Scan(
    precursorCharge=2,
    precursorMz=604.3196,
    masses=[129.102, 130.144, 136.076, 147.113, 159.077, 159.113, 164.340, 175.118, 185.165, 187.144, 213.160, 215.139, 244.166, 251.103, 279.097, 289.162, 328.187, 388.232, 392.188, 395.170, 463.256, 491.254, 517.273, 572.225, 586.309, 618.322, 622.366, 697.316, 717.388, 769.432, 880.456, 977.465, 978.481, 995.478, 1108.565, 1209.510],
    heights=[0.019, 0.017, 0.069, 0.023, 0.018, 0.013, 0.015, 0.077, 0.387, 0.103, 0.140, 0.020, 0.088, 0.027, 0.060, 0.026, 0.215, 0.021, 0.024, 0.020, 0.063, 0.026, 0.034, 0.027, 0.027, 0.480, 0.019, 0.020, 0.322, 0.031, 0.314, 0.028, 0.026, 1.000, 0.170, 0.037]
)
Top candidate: VLDYVTEVNR
Probability correct: 99%
Mods: none
Calculated mass: 1206.6245 Da
Precursor error: +0.2 ppm
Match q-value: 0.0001
Residues the ladder does not order: none
Fragment ions:
- imm. Y, 136.076
- y1, 175.118
- a2, 185.165
- b2, 213.160
- int DY-CO, 251.103
- int DY, 279.097
- y2, 289.162
- b3, 328.187
- y3, 388.232
- a4, 463.256
- b4, 491.254
- y4, 517.273
- y5, 618.322
- y6, 717.388
- y7, 880.456
- y8-H2O, 977.465
- y8, 995.478
- y9, 1108.565

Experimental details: Organisms in this study: Spodoptera frugiperda and Trichoplusia ni. Sample conditions: strain: High Five; material: cells; extract: tryptic peptides, high pH reversed-phase prefractionated; method: MaxQuant Andromeda peak list, HCD FTMS. Protease: trypsin. Peaks come from MaxQuant's processed lists, in which most multiply charged fragments are given as 1+.